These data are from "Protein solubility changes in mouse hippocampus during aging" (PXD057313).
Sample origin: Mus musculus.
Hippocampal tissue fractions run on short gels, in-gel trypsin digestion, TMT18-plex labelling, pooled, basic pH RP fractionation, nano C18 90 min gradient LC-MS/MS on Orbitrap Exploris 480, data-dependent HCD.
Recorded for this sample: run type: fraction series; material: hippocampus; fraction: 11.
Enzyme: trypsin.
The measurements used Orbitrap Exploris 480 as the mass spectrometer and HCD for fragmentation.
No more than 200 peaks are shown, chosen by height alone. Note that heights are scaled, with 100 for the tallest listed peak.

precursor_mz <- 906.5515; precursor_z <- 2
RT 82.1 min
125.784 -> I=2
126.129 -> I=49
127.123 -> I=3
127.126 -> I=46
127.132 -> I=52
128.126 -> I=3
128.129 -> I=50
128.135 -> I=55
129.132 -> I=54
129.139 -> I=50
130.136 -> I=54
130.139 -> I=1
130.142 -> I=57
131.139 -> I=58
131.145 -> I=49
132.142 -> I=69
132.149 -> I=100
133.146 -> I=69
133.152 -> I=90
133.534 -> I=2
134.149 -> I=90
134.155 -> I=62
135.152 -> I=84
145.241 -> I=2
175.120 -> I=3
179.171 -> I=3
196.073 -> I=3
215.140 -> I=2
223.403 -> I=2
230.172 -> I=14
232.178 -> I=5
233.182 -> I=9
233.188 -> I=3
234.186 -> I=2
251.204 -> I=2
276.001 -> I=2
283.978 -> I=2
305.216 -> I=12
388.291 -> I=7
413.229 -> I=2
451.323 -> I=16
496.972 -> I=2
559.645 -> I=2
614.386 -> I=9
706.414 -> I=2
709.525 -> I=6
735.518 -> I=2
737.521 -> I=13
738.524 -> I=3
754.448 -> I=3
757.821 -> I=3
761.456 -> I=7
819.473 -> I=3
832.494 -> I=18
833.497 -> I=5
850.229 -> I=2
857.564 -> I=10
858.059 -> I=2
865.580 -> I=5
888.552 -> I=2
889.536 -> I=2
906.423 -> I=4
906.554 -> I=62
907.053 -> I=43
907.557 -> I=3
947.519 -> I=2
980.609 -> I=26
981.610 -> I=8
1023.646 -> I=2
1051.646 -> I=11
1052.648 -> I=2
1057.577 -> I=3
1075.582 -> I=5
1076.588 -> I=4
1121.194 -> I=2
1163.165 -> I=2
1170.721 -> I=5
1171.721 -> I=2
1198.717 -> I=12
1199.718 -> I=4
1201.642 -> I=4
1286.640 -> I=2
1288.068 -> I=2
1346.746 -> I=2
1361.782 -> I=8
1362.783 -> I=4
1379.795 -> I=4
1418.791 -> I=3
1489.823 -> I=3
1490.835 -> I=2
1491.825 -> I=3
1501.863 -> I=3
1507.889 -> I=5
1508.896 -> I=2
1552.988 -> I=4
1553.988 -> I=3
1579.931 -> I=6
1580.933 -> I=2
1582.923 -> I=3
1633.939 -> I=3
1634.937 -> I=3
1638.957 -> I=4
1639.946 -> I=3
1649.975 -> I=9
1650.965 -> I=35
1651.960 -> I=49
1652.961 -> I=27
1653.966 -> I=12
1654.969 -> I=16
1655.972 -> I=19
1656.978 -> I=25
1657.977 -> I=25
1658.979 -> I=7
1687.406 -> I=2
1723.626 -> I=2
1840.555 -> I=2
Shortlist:
1. [+304.2071]-K[+304.2071]QDAFYK[+304.2071]: firm, 99%
Bond coverage: 6 of 6
Order taken from the database: none
Matched peaks:
tag reporter	132.149
tag reporter	134.149
tag reporter	133.152
tag reporter	135.152
tag reporter	132.142
tag reporter	133.146
parent++	906.554
tag reporter	134.155
tag reporter	131.139
tag reporter	130.142
tag reporter	128.135
tag reporter	130.136
tag reporter	129.132
tag reporter	127.132
tag reporter	128.129
tag reporter	129.139
tag reporter	126.129
tag reporter	131.145
tag reporter	127.126
parent++ isotope	907.053
b3	980.609
y4	832.494
y1	451.323
b1	737.521
b5	1198.717
cleaved tag	305.216
b4	1051.646
y2	614.386
b3 isotope	981.610
b6	1361.782
y3	761.456
a1	709.525
y4 isotope	833.497
a5	1170.721
b2	865.580
y6	1075.582
b5 isotope	1199.718
y6 isotope	1076.588
b6 isotope	1362.783
tag reporter	127.123
b1 isotope	738.524
tag reporter	128.126
y6-H2O	1057.577
parent++ 2nd isotope	907.557
b4 isotope	1052.648
a5 isotope	1171.721
a4	1023.646
y5	947.519
tag reporter	130.139